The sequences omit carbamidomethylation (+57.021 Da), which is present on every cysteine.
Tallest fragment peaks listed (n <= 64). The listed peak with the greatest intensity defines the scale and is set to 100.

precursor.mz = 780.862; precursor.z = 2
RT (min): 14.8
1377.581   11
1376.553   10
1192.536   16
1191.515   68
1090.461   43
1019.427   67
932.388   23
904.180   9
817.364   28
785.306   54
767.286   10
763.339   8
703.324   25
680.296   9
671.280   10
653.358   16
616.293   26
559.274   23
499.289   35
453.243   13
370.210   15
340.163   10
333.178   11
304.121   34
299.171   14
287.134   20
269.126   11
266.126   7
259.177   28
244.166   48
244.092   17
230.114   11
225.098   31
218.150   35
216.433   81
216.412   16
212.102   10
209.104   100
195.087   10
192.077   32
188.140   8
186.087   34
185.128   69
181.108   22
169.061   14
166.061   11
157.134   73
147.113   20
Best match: ALGQTASDNSGPEDAK - confident, 99%
Modified residues: none; Bonds covered: 12 of 15; From protein: Uncharacterized protein (LOC515570, F1MF76); Location: 1196-1211; Protein's organism: Bos taurus; Measured neutral mass: 1559.709 Da
Peak assignments:
1377.581   11 [unassigned]
1376.553   10 [unassigned]
1192.536   16 [unassigned]
1191.515   68 [y12]
1090.461   43 [y11]
1019.427   67 [y10]
932.388   23 [y9]
904.180   9 [unassigned]
817.364   28 [y8]
785.306   54 [unassigned]
767.286   10 [unassigned]
763.339   8 [unassigned]
703.324   25 [y7]
680.296   9 [y14-NH3 2+]
671.280   10 [unassigned]
653.358   16 [unassigned]
616.293   26 [y6]
559.274   23 [y5]
499.289   35 [unassigned]
453.243   13 [b5-H2O]
370.210   15 [b4]
340.163   10 [unassigned]
333.178   11 [y3]
304.121   34 [unassigned]
299.171   14 [LGQ internal]
287.134   20 [GQT internal]
269.126   11 [GQT-H2O internal]
266.126   7 [unassigned]
259.177   28 [unassigned]
244.166   48 [unassigned]
244.092   17 [unassigned]
230.114   11 [QT internal]
225.098   31 [unassigned]
218.150   35 [y2]
216.433   81 [unassigned]
216.412   16 [unassigned]
212.102   10 [QT-H2O internal]
209.104   100 [unassigned]
195.087   10 [unassigned]
192.077   32 [unassigned]
188.140   8 [unassigned]
186.087   34 [GQ internal]
185.128   69 [b2]
181.108   22 [unassigned]
169.061   14 [unassigned]
166.061   11 [unassigned]
157.134   73 [a2]
147.113   20 [y1]

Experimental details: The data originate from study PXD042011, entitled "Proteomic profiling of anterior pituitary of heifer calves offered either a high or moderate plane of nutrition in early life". Biological source: Bos taurus. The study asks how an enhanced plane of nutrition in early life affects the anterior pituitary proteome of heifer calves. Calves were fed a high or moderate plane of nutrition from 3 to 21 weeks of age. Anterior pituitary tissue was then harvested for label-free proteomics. Sample details: material: anterior pituitary; treatment: high plane of nutrition; time: 21 weeks of age. The sample was digested using trypsin. For these measurements the instrument was Q Exactive HF and fragmentation was done by HCD.